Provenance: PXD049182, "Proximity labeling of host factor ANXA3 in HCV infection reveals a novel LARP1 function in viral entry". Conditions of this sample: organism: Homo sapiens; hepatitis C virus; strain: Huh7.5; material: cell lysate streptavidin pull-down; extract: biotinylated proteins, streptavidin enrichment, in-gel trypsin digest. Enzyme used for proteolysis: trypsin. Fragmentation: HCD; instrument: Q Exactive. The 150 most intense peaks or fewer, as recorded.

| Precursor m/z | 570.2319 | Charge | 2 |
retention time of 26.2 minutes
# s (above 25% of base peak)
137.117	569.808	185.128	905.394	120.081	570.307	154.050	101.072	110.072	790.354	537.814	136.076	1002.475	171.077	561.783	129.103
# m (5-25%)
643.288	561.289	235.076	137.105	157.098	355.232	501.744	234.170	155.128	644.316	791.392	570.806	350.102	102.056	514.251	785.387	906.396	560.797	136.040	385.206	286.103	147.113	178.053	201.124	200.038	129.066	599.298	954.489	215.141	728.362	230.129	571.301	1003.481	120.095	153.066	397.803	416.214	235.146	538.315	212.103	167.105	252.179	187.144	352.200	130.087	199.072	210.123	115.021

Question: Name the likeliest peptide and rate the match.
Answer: SM[+15.9949]DFEEAER[+10.0083] [0.99]

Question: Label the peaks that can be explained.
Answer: 102.056 (imm. E), 120.081 (imm. F), 171.077 (b(2)-CH4SO+), 185.128 (y(1)+), 235.076 (b(2)+), 286.103 (b(3)-CH4SO+), 350.102 (b(3)+), 385.206 (y(3)+), 514.251 (y(4)+), 643.288 (y(5)+), 790.354 (y(6)+), 905.394 (y(7)+), 906.396 (y(7)+ 13C)

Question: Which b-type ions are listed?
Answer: b2 and b3.

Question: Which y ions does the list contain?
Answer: y1, y3, y4, y5, y6 and y7.

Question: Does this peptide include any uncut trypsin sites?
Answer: The peptide contains none.